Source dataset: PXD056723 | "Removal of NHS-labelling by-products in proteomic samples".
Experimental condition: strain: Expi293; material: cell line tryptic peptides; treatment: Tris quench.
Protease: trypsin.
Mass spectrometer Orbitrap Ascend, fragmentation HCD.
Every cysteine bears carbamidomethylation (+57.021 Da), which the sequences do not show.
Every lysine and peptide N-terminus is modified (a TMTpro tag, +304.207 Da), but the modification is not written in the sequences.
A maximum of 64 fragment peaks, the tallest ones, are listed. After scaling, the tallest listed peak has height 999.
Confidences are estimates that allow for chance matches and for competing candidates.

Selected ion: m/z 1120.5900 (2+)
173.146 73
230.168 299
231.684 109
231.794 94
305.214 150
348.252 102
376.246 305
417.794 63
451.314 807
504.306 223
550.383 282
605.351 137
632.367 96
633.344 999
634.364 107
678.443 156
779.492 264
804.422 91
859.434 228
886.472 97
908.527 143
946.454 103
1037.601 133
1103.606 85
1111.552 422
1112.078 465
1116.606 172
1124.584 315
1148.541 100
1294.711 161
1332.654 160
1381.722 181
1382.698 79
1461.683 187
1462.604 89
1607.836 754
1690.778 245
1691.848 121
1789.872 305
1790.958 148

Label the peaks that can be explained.
451.314 y1 | 550.383 y2 | 678.443 y3 | 779.492 y4 | 908.527 y5 | 1124.584 y7 | 1294.711 y9 | 1381.722 y10 | 1607.836 y12 | 804.422 y12²⁺ | 376.246 b1 | 504.306 b2 | 633.344 b3 | 859.434 b5 | 946.454 b6 | 1116.606 b8 | 1332.654 b10 | 1461.683 b11 | 1690.778 b13 | 1789.872 b14 | 348.252 a1 | 605.351 a3 | 1112.078 parent-NH3²⁺ | 305.214 intact tag

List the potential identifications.
AQEPESGLSEETQVK
Posterior probability: 99%

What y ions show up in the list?
y1, y2, y3, y4, y5, y7, y9, y10 and y12.

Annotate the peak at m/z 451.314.
Identity of m/z 451.314: y1 - the last residue (K), charge 1+.

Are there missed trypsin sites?
The peptide contains none.

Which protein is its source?
DNA-dependent protein kinase catalytic subunit (PRKDC, P78527, Homo sapiens), residues 4091 to 4105.